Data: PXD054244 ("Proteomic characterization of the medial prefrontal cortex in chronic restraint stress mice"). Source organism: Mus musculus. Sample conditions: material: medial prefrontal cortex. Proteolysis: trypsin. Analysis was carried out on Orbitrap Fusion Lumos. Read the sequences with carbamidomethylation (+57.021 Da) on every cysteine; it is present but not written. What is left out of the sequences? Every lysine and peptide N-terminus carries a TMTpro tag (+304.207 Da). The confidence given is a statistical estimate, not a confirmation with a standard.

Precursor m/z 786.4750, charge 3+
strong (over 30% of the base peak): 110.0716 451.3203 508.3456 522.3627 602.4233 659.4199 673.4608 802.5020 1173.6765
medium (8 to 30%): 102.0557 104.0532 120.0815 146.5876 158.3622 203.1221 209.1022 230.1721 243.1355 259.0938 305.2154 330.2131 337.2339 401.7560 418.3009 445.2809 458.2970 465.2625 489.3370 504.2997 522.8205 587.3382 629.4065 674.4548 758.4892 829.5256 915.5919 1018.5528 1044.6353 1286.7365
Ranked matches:
1) LALAELEELLEAVHAK (prob. 99%)
Calculated mass: 2356.3863 Da
Precursor mass error: +7.2 ppm
Stretches of unproven order: L9-E11
Annotated peaks:
  802.5020 b5
  659.4199 y3
  451.3203 y1
  522.3627 y2
  602.4233 b3
  110.0716 immonium H
  673.4608 b4
  1173.6765 b8
  330.2131 y3²⁺
  915.5919 b6
  418.3009 b1
  489.3370 b2
  1044.6353 b7
  243.1355 int(EL)
  305.2154 intact tag
  102.0557 immonium E
  259.0938 int(EE)
  829.5256 y5
  758.4892 y4